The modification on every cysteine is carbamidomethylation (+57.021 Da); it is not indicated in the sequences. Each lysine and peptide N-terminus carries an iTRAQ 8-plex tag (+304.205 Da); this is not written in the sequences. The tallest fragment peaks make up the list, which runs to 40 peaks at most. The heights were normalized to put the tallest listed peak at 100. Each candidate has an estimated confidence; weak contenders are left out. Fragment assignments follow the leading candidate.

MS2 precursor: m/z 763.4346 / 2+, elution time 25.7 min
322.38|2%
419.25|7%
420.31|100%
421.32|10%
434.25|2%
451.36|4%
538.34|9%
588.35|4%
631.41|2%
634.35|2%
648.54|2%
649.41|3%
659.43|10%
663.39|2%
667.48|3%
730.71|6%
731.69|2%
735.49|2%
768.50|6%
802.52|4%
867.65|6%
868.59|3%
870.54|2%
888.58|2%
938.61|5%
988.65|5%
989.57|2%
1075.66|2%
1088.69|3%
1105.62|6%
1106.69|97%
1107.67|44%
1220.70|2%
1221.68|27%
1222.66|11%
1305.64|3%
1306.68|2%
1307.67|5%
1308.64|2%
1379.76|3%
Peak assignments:
ion	m/z
y(1)	451.36
y(2)	538.34
y(3)	667.48
y(4)	768.50
y(5)	867.65
y(6)	938.61
y(8)	1106.69
b(1)	420.31
b(3)	588.35
b(4)	659.43
b(7)	988.65
b(8)	1075.66
y(3)-H2O	649.41
y(8)-H2O	1088.69
b(1) iso1	421.32
y(5) iso1	868.59
b(7) iso1	989.57
y(8) iso1	1107.67
Peptide call: DPAAVTESK
Certainty: 0.99
Close rivals: none close
Molecular formula: C52[13C]14H112N16[15N]2O22
Mass error: -4.1 ppm
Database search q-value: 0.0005
Order taken from the database: P2-A3

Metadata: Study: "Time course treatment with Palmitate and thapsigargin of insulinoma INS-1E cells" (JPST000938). Taxon: Rattus rattus. Protein cleavage by trypsin. Instrument: LTQ Orbitrap Velos; fragmentation: CID. Low-resolution MS/MS; allow 0.5 m/z on fragment masses.